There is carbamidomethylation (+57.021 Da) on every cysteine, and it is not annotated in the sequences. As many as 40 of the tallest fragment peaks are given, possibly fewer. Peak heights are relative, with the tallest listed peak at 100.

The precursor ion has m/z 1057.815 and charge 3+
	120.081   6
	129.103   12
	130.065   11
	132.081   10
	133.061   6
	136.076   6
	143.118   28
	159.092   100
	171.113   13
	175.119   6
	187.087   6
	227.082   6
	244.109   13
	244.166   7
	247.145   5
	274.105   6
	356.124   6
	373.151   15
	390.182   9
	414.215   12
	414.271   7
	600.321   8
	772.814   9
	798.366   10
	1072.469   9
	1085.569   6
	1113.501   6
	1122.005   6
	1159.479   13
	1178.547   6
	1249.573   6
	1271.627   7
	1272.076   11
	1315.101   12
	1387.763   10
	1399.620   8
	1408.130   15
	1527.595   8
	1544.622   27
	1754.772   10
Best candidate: AVWGESGELVCTKPIPCQPTHFWNDEN
Probability correct: 0.90
Could also be: nothing close
Mods: only the fixed ones; Chemical formula: C140H203N37O44S2; Monoisotopic mass: 3170.4226 Da; Intensity explained: 71%; Source protein: Acetoacetyl-CoA synthetase (AACS, Q86V21); Measured neutral mass: 3170.423 Da
Explained peaks: [(120.081, "immonium F"), (133.061, "y(1)"), (143.118, "a(2)"), (159.092, "immonium W"), (171.113, "b(2)"), (244.109, "internal-WG"), (274.105, "internal-GES"), (373.151, "internal-WGE"), (390.182, "internal-CTK"), (414.215, "b(4)"), (772.814, "y(12)^2"), (1072.469, "y(17)^2"), (1113.501, "y(18)-17^2"), (1122.005, "y(18)^2"), (1159.479, "y(9)"), (1178.547, "y(19)^2"), (1315.101, "y(22)^2"), (1399.620, "y(24)-17^2"), (1408.130, "y(24)^2"), (1527.595, "y(12)-17"), (1544.622, "y(12)"), (1754.772, "y(14)")]

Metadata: The sample was taken from Homo sapiens. Sample details: material: bladder tissue; method: LC-MS/MS, Q Exactive HF. Peptides were fragmented with HCD.